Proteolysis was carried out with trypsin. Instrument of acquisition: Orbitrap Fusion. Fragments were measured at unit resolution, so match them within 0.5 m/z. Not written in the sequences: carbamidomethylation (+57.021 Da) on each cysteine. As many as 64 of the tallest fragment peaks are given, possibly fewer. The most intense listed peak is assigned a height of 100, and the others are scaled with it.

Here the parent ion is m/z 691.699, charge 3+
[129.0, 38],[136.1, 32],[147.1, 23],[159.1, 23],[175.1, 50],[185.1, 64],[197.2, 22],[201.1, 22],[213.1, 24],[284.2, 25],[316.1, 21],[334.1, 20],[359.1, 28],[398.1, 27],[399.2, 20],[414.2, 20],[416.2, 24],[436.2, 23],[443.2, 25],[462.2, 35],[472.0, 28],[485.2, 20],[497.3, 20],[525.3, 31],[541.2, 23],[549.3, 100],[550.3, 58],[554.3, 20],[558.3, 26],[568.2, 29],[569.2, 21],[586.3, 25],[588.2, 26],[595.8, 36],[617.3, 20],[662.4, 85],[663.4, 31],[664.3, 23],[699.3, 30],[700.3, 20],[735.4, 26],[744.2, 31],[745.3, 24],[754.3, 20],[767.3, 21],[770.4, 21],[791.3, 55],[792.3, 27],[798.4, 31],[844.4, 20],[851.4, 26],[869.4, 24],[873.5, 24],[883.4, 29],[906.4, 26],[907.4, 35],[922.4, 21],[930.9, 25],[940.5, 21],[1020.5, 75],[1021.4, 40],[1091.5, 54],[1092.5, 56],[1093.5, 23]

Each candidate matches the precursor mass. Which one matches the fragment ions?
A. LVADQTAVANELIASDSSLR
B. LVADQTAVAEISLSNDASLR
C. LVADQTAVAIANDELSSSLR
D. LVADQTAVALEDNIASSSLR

The answer is C. How many b and y ions match? 11 for A, 8 for B, 15 for C and 11 for D.

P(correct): 0.99
Fragment assignments: 175.1 y1, 462.2 y4, 549.3 y5, 662.4 y6, 791.3 y7, 906.4 y8, 1020.5 y9, 1091.5 y10, 930.9 y18^2, 213.1 b2, 284.2 b3, 699.3 b7, 798.4 b8, 869.4 b9, 851.4 b9-H2O, 185.1 a2, 770.4 a8, 663.4 y6+i, 792.3 y7+i, 1021.4 y9+i